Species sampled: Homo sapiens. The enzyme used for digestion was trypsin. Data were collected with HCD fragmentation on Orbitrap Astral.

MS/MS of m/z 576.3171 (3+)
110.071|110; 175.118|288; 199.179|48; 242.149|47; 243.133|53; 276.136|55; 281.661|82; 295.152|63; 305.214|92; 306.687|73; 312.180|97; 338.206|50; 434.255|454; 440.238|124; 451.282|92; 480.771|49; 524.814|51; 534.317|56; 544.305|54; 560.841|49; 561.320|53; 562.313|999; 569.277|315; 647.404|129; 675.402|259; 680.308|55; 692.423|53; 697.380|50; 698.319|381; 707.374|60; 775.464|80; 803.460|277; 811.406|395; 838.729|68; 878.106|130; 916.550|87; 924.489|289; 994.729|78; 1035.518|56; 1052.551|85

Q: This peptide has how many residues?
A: Residue count: 11.

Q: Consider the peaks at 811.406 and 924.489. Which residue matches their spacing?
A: Difference 113.083, in line with leucine or isoleucine (L/I) (residue mass 113.084).

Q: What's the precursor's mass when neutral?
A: The value is 1725.929 Da, the product of (m/z − 1.00728) and 3.

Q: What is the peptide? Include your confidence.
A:
1. (tmtpro)-EQLQLLEEQHR	firm

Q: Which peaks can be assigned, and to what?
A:
562.313 → b(2)
434.255 → b(1)
811.406 → y(6)
698.319 → y(5)
569.277 → y(4)
924.489 → y(7)
175.118 → y(1)
803.460 → b(4)
675.402 → b(3)
647.404 → a(3)
440.238 → y(3)
110.071 → imm H
312.180 → y(2)
305.214 → intact tag
916.550 → b(5)
1052.551 → y(8)
775.464 → a(4)
295.152 → y(2)-NH3
534.317 → a(2)
1035.518 → y(8)-NH3
680.308 → y(5)-H2O
276.136 → y(4)-H2O 2+
544.305 → b(2)-H2O
243.133 → internal-LE
242.149 → internal-QL